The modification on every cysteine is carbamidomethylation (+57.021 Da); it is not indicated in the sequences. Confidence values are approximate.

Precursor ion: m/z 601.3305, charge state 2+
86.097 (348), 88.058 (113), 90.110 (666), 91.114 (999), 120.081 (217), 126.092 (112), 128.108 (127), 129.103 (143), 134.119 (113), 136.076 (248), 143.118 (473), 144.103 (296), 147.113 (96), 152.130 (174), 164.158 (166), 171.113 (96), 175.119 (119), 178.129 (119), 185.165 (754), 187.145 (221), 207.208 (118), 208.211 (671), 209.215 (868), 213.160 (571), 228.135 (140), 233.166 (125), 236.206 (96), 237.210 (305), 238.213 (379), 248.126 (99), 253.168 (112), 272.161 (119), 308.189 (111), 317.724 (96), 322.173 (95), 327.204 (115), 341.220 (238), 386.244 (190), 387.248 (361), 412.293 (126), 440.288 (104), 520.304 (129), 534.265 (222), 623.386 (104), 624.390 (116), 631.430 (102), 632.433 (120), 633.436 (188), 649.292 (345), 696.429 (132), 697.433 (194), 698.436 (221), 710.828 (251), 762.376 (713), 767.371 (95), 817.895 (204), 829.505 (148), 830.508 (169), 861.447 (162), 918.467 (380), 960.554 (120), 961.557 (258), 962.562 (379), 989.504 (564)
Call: VLAGVLDSNASR
Est. probability: 99%
Other possibilities: none
Mods: none
Formula: C50H88N16O18
Calculated monoisotopic mass: 1200.6463 Da
Precursor error: +0.2 ppm
Explained intensity: 30%
Precursor neutral mass: 1200.646 Da
Residues whose order the peaks leave open: V1-L2, S8-S11
Fragment annotation:
- 175.119: y1
- 534.265: y5
- 649.292: y6
- 762.376: y7
- 861.447: y8
- 918.467: y9
- 989.504: y10
- 213.160: b2
- 341.220: b4
- 440.288: b5
- 185.165: a2
- 412.293: a5
- 228.135: internal-AGV
- 86.097: L/I immonium

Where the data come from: Digestion of the proteins employed trypsin. Acquisition details: instrument Orbitrap Fusion Lumos, fragmentation HCD.